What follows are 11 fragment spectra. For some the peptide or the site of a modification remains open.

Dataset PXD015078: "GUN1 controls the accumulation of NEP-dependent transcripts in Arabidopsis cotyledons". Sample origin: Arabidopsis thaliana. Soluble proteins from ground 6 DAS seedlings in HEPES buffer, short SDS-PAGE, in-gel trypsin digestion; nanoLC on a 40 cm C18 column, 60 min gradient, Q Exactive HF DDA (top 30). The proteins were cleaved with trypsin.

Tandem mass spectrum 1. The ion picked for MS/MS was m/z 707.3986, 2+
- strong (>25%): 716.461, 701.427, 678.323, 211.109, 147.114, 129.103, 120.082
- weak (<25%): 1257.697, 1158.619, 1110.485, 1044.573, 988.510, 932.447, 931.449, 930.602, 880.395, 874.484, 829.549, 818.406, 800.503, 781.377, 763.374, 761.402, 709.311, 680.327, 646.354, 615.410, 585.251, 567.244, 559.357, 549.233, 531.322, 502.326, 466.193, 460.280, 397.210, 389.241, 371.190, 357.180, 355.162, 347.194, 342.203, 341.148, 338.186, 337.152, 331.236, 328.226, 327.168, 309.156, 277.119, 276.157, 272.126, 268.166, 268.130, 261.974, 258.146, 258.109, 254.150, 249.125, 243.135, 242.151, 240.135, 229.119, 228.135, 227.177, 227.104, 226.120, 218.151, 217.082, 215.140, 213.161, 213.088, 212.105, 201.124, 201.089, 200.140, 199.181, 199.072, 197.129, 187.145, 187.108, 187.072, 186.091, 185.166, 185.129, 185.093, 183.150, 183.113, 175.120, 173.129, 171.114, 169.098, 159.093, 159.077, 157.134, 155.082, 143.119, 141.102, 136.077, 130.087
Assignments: 129.103 [y(1)-H2O], 130.087 [y(1)-NH3], 147.114 [y(1)], 183.113 [a(2)], 211.109 [b(2)], 240.135 [a(3)], 258.146 [y(2)-H2O], 268.130 [b(3)], 276.157 [y(2)], 327.168 [a(4)], 328.226 [int(LTL)], 337.152 [b(4)-H2O], 355.162 [b(4)], 389.241 [y(3)], 466.193 [b(5)-H2O], 502.326 [y(4)], 567.244 [b(6)-H2O], 585.251 [b(6)], 615.410 [y(5)], 680.327 [b(7)-H2O], 716.461 [y(6)], 781.377 [b(8)-H2O], 829.549 [y(7)], 930.602 [y(8)]
Possible sequences:
  LN[-17.0265]GSETLTLLIEK [0.70]

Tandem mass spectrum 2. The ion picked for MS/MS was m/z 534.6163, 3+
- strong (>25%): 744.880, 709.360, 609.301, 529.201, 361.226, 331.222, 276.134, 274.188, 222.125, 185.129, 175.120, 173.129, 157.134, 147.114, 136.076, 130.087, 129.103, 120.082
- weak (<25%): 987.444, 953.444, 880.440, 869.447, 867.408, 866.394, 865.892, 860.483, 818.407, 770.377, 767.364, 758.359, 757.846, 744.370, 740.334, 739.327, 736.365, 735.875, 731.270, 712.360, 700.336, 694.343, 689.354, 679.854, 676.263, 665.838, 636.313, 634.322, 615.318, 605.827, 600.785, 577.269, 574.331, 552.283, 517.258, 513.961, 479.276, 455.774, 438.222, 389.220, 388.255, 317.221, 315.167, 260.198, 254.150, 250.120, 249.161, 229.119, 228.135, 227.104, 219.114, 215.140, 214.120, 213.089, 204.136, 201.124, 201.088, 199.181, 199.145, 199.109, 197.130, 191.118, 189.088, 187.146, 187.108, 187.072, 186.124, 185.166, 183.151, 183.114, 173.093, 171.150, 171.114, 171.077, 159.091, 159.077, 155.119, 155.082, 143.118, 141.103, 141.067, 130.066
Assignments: 157.134 [a(2)], 175.120 [y(1)], 185.129 [b(2)], 254.150 [b(3)-H2O], 315.167 [int(SIN)], 331.222 [y(2)], 438.222 [y(7)++], 552.283 [y(9)++], 600.785 [y(10)-NH3++], 609.301 [y(10)++], 665.838 [y(11)++], 709.360 [y(12)++], 735.875 [y(13)-H2O++], 736.365 [y(13)-NH3++], 744.370 [y(6)-NH3], 744.880 [y(13)++], 987.444 [y(8)-NH3]
Possible sequences:
  LASINVENVESN[+0.9840]RR [0.90]
  LASINVEN[+0.9840]VESNRR [0.05]
The site of the modification is ambiguous.
PTMs: deamidation on N12
Explained intensity: 28%
From protein: Fructose-bisphosphate aldolase 6, cytosolic (FBA6, Q9SJQ9)

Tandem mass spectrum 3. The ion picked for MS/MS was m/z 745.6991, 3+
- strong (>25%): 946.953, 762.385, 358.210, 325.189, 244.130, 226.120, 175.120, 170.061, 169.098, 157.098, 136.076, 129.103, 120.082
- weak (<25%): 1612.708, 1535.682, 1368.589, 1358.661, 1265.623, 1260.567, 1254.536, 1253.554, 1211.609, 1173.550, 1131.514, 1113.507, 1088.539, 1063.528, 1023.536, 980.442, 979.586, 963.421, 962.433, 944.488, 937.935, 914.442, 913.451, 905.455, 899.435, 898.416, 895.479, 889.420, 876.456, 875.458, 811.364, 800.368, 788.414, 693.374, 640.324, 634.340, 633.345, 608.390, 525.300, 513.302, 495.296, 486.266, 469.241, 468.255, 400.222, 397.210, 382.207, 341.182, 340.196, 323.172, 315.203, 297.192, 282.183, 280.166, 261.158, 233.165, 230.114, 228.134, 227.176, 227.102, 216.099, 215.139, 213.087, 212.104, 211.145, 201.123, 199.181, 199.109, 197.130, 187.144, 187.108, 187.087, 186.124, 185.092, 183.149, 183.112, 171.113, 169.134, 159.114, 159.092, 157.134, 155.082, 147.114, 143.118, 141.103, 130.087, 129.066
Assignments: 120.082 [imm(F)], 129.103 [a(2)], 130.087 [y(1)-NH3], 141.103 [int(PA-CO)], 147.114 [y(1)], 157.098 [b(2)], 159.092 [imm(W)], 159.114 [int(VS-CO)], 169.098 [int(PA)], 169.134 [int(VP-CO)], 187.108 [int(VS)], 197.130 [int(VP)], 212.104 [int(PN)], 226.120 [b(3)-H2O], 244.130 [b(3)], 261.158 [y(2)], 282.183 [int(PAL)], 325.189 [b(4)-H2O], 341.182 [y(3)-NH3], 358.210 [y(3)], 397.210 [int(PALD)], 468.255 [y(4)-H2O], 469.241 [y(4)-NH3], 486.266 [y(4)], 633.345 [y(5)], 762.385 [y(6)], 889.420 [y(14)-H2O++], 898.416 [y(14)++], 937.935 [y(15)-H2O++], 946.953 [y(15)++], 962.433 [y(7)-H2O], 963.421 [y(7)-NH3], 980.442 [y(7)], 1253.554 [y(9)], 1368.589 [y(10)]
Possible sequences:
  GVSVPALDKDC[+57.0215]LW[+31.9898]EFQPNK [0.90]
PTMs: carbamidomethylation on C11 and dioxidation on W13
Explained intensity: 56%
From protein: V-type proton ATPase catalytic subunit A (VHA-A, O23654)

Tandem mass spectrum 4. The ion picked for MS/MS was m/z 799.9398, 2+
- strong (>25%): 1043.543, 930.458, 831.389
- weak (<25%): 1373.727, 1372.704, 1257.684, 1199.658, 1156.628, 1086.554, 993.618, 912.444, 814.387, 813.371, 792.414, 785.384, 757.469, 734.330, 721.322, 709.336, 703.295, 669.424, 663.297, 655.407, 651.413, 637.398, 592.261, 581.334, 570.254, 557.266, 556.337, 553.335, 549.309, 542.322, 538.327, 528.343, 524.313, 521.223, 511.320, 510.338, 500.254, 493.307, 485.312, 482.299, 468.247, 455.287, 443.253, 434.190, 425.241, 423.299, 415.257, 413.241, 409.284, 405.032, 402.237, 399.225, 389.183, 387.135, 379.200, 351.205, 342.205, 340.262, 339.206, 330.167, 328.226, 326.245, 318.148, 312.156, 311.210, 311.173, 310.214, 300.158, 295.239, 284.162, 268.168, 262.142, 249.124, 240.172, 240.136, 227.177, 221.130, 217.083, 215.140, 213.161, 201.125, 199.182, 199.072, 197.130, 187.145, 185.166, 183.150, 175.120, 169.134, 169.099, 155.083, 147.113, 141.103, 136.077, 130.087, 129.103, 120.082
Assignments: 129.103 [y(1)-H2O], 130.087 [y(1)-NH3], 141.103 [int(PA-CO)], 147.113 [y(1)], 169.099 [int(PA)], 169.134 [int(VP-CO)], 185.166 [int(LV-CO)], 187.145 [int(TI-CO)], 197.130 [int(VP)], 199.072 [int(DT-H2O)], 199.182 [a(2)], 213.161 [int(LV)], 215.140 [int(TI)], 217.083 [int(DT)], 227.177 [b(2)], 240.136 [int(PAA)], 262.142 [y(2)], 268.168 [int(VPA)], 310.214 [int(LVP)], 311.173 [int(PAAA)], 312.156 [int(LDT-H2O)], 326.245 [int(ILV)], 328.226 [int(TIL)], 330.167 [int(LDT)], 339.206 [int(VPAA)], 342.205 [b(3)], 415.257 [a(4)], 423.299 [int(ILVP)], 425.241 [b(4)-H2O], 434.190 [y(4)], 443.253 [b(4)], 521.223 [y(5)], 528.343 [a(5)], 538.327 [b(5)-H2O], 556.337 [b(5)], 592.261 [y(6)], 651.413 [b(6)-H2O], 663.297 [y(7)], 669.424 [b(6)], 734.330 [y(8)], 813.371 [y(9)-H2O], 831.389 [y(9)], 912.444 [y(10)-H2O], 930.458 [y(10)], 1043.543 [y(11)], 1156.628 [y(12)], 1257.684 [y(13)], 1372.704 [y(14)]
Possible sequences:
  LLDTILVPAAASGDS[+27.9949]K [0.90]
PTMs: formylation on S15
Explained intensity: 72%

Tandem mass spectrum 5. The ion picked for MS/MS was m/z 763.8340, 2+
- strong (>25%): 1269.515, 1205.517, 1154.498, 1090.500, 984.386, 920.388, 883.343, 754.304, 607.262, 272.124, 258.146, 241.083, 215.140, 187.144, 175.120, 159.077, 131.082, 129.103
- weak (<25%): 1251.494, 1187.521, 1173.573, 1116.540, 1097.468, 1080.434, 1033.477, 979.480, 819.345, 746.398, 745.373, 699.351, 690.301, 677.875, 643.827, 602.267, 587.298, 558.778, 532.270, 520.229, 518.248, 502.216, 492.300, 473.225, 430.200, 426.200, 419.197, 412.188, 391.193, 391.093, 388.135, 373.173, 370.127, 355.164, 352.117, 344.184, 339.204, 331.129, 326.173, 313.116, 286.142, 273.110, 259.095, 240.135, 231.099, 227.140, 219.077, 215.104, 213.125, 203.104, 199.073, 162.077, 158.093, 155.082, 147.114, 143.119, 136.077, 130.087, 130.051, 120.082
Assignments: 129.103 [y(1)-H2O], 130.087 [y(1)-NH3], 131.082 [a(2)], 147.114 [y(1)], 159.077 [b(2)], 187.144 [int(LT-CO)], 203.104 [int(TE-CO)], 215.104 [int(VD)], 215.140 [int(LT)], 231.099 [int(TE)], 240.135 [b(3)-H2O], 258.146 [b(3)], 272.124 [int(VDG)], 286.142 [int(AVD)], 326.173 [int(LTE-H2O)], 344.184 [int(LTE)], 355.164 [b(4)-H2O], 373.173 [b(4)], 412.188 [b(5)-H2O], 430.200 [b(5)], 502.216 [y(4)-H2O], 520.229 [y(4)], 607.262 [y(5)], 690.301 [y(6)-CH4SO], 754.304 [y(6)], 819.345 [y(7)-CH4SO], 883.343 [y(7)], 920.388 [b(9)], 984.386 [y(8)], 1033.477 [y(9)-CH4SO], 1080.434 [y(9)-NH3], 1090.500 [y(10)-CH4SO], 1097.468 [y(9)], 1154.498 [y(10)], 1205.517 [y(11)-CH4SO], 1251.494 [b(12)], 1269.515 [y(11)]
Possible sequences:
  SAVDGLTEM[+15.9949]SES[+27.9949]EK [0.65]

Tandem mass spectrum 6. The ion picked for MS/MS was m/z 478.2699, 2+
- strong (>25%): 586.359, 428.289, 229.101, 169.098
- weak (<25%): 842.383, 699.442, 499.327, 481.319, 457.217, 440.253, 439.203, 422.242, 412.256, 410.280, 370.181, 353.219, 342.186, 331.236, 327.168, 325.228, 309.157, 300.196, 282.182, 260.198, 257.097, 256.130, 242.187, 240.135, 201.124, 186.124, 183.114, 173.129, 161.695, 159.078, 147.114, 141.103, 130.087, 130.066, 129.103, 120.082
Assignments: 129.103 [y(1)-H2O], 130.087 [y(1)-NH3], 141.103 [int(AP-CO)], 147.114 [y(1)], 159.078 [int(SA)], 169.098 [int(AP)], 173.129 [int(IS-CO)], 183.114 [int(IS-H2O)], 201.124 [int(IS)], 229.101 [a(2)], 240.135 [int(APA)], 242.187 [y(2)-H2O], 256.130 [int(SAP)], 257.097 [b(2)], 260.198 [y(2)], 282.182 [int(PAL)], 327.168 [int(SAPA)], 331.236 [y(3)], 342.186 [a(3)], 353.219 [int(APAL)], 370.181 [b(3)], 410.280 [y(4)-H2O], 428.289 [y(4)], 439.203 [b(4)-H2O], 457.217 [b(4)], 499.327 [y(5)], 586.359 [y(6)], 699.442 [y(7)]
Possible sequences:
  C[+39.9949]LISAPALK [0.75]

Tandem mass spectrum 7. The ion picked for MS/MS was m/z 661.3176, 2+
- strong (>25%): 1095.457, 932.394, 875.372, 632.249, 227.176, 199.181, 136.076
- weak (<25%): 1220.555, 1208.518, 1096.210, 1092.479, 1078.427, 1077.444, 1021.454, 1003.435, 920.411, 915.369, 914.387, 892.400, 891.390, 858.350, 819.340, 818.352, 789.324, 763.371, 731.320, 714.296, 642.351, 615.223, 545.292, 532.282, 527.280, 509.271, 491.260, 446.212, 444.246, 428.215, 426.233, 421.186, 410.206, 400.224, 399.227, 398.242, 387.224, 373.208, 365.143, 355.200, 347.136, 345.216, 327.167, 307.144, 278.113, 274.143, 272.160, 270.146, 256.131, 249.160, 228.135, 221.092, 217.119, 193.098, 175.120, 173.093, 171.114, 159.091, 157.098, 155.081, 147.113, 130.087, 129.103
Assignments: no assignments
Possible sequences: unknown

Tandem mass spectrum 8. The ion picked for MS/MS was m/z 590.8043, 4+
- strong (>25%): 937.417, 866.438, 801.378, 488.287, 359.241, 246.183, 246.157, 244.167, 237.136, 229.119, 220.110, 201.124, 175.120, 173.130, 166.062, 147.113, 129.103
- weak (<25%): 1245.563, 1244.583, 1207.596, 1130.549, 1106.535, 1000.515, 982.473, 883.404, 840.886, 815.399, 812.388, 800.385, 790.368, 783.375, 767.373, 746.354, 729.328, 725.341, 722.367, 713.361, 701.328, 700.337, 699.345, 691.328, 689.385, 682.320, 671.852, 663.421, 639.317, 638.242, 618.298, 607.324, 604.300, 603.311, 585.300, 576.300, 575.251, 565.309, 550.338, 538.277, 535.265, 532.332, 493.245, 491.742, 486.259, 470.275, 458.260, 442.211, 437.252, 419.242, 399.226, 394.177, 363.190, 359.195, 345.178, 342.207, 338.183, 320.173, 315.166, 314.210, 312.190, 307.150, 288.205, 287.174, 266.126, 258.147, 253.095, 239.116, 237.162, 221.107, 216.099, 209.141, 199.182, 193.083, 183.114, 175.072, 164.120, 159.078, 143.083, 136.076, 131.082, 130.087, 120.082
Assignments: no assignments
Possible sequences: unidentified

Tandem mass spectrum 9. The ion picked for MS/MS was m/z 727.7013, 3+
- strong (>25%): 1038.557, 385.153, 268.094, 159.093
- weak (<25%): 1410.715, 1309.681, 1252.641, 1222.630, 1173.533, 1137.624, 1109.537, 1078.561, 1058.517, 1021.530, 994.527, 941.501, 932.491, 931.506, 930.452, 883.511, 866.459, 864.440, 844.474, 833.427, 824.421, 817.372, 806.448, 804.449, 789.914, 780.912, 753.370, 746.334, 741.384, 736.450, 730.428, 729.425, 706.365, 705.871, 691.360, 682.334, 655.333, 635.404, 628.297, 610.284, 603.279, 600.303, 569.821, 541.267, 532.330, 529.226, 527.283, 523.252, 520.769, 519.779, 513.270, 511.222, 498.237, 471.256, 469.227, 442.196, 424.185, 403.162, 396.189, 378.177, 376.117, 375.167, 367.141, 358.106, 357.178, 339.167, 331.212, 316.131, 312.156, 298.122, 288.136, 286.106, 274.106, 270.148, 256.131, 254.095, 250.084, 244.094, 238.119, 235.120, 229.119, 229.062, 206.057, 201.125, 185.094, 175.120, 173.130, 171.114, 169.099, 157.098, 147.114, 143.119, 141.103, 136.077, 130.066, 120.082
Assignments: 141.103 [int(PA-CO)], 143.119 [int(LG-CO)], 157.098 [int(GV)], 159.093 [imm(W)], 169.099 [int(PA)], 171.114 [int(LG)], 173.130 [int(SI-CO)], 175.120 [y(1)], 185.094 [int(SP)], 201.125 [int(SI)], 235.120 [int(PH)], 238.119 [int(SPA-H2O)], 256.131 [int(SPA)], 270.148 [int(PAT)], 274.106 [int(TGD)], 288.136 [a(2)], 298.122 [b(2)-H2O], 312.156 [int(DVP)], 316.131 [b(2)], 331.212 [y(3)], 357.178 [int(SPAT)], 375.167 [a(3)], 385.153 [b(3)-H2O], 403.162 [b(3)], 442.196 [int(PATGD)], 471.256 [y(8)++], 498.237 [b(4)-H2O], 519.779 [y(9)++], 541.267 [int(PATGDV)], 603.279 [b(5)], 655.333 [y(12)++], 682.334 [b(6)-H2O], 691.360 [y(6)], 705.871 [y(13)++], 741.384 [y(14)++], 753.370 [b(7)-H2O], 780.912 [y(15)-H2O++], 789.914 [y(15)++], 804.449 [y(7)], 824.421 [y(16)-H2O++], 833.427 [y(16)++], 941.501 [y(8)], 1021.530 [y(9)-NH3], 1038.557 [y(9)], 1137.624 [y(10)], 1252.641 [y(11)], 1309.681 [y(12)], 1410.715 [y(13)]
Possible sequences:
  [+27.9949]-TWSISPATGDVPHLSC[+57.0215]LGVR [0.85]
PTMs: formylation on the N-terminus and carbamidomethylation on C16
Explained intensity: 65%

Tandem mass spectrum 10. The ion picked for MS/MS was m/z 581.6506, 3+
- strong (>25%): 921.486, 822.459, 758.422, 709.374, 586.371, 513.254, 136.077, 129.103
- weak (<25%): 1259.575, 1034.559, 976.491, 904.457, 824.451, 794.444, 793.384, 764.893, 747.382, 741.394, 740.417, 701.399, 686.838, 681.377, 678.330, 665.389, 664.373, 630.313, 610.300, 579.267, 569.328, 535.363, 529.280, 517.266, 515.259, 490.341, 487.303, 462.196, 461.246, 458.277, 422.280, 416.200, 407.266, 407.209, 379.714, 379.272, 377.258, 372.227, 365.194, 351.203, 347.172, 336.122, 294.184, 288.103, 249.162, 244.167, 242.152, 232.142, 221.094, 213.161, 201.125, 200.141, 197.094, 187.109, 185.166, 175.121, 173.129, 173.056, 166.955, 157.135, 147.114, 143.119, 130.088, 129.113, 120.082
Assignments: 129.103 [y(1)-H2O], 129.113 [imm(R)], 130.088 [y(1)-NH3], 136.077 [imm(Y)], 147.114 [y(1)], 173.056 [int(GD)], 185.166 [int(VI-CO)], 187.109 [int(VS)], 213.161 [int(VI)], 221.094 [int(YG)], 244.167 [y(2)], 288.103 [b(2)], 294.184 [int(PPV)], 336.122 [int(YGD)], 351.203 [y(6)++], 379.714 [y(7)++], 407.266 [int(PPVI)], 416.200 [b(3)], 422.280 [int(VKPP)], 461.246 [y(8)++], 487.303 [y(4)], 513.254 [b(4)], 586.371 [y(5)], 610.300 [b(5)], 664.373 [y(12)++], 681.377 [a(6)], 701.399 [y(6)], 709.374 [b(6)], 740.417 [y(7)-H2O], 741.394 [y(7)-NH3], 758.422 [y(7)], 822.459 [b(7)], 904.457 [y(8)-NH3], 921.486 [y(8)]
Possible sequences:
  [+27.9949]-C[+57.0215]VKPPVIYGDVSRPK [0.85]
PTMs: formylation on the N-terminus and carbamidomethylation on C1
Explained intensity: 78%

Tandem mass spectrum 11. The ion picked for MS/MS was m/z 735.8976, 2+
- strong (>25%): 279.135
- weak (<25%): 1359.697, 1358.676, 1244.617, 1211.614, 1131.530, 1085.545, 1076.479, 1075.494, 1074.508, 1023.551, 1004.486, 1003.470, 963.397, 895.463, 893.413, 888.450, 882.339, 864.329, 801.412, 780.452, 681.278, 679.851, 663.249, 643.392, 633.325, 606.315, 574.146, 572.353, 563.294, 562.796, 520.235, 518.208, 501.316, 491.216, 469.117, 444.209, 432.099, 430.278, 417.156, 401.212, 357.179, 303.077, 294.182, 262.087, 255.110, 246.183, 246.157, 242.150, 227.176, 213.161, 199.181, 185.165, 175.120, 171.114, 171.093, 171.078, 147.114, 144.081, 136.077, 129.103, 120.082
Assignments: 175.120 [y(1)], 199.181 [a(2)], 227.176 [b(2)], 242.150 [int(LGA)], 357.179 [int(LGAD)], 401.212 [y(7)++], 520.235 [y(4)], 633.325 [y(5)], 801.412 [y(7)], 888.450 [y(8)], 1003.470 [y(9)], 1074.508 [y(10)], 1131.530 [y(11)], 1244.617 [y(12)]
Possible sequences:
  LILGADSPAITES[+27.9949]R [0.70]
  LILGADSPAIT[+27.9949]ESR [0.20]
The site of the modification is ambiguous.